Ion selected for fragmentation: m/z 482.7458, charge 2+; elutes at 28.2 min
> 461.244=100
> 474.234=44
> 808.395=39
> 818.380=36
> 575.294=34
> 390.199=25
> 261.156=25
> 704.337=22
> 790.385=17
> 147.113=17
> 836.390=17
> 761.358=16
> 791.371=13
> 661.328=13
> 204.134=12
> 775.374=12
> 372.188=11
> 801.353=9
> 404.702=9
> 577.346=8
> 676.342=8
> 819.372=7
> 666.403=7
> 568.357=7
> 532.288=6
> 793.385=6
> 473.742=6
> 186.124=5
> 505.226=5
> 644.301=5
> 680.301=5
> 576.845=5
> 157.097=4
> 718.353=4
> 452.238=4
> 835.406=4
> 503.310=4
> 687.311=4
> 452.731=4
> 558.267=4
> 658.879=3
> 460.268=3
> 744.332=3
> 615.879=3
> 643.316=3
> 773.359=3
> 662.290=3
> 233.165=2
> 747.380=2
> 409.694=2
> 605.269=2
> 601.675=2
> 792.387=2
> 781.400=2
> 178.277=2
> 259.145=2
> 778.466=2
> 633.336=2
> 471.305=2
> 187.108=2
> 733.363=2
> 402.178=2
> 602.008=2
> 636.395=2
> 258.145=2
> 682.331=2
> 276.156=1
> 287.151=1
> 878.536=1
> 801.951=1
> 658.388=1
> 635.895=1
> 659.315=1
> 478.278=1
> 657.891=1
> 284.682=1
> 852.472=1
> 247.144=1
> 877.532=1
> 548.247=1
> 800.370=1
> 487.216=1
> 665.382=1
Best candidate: [Carbamyl]-IFRDEGGK [fairly confident]
Mods: carbamylation on the N-terminus
Elemental formula: C41H65N13O14
From protein: ADP/ATP translocase 3 (SLC25A6, P12236)
Residues: 261-268
Taxon: Homo sapiens
Observed mass: 963.477 Da
Peak labels:
147.113,y1
157.097,b1
186.124,y2-H2O
187.108,y2-NH3
204.134,y2
261.156,y3
372.188,y4-H2O
390.199,y4
404.702,y7(2+)
409.694,b7(2+)
460.268,b3
473.742,parent-H2O(2+)
474.234,parent-NH3(2+)
487.216,y5-H2O
505.226,y5
548.247,int FRDE
558.267,b4-NH3
575.294,b4
643.316,y6-H2O
644.301,y6-NH3
661.328,y6
676.342,a5
687.311,b5-NH3
704.337,b5
733.363,a6
744.332,b6-NH3
761.358,b6
790.385,y7-H2O
791.371,y7-NH3
800.370,b7-H2O
801.353,b7-NH3
808.395,y7
818.380,b7

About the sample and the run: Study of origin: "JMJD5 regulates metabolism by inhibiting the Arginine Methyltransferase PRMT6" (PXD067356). The study covers Homo sapiens and Mus musculus. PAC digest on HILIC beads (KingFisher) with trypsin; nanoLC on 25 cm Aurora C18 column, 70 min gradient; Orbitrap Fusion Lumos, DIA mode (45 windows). Sample details: genotype: JMJD5 wild type. The peptides come from proteins digested with trypsin. Mass spectrometer Orbitrap Fusion Lumos, fragmentation HCD.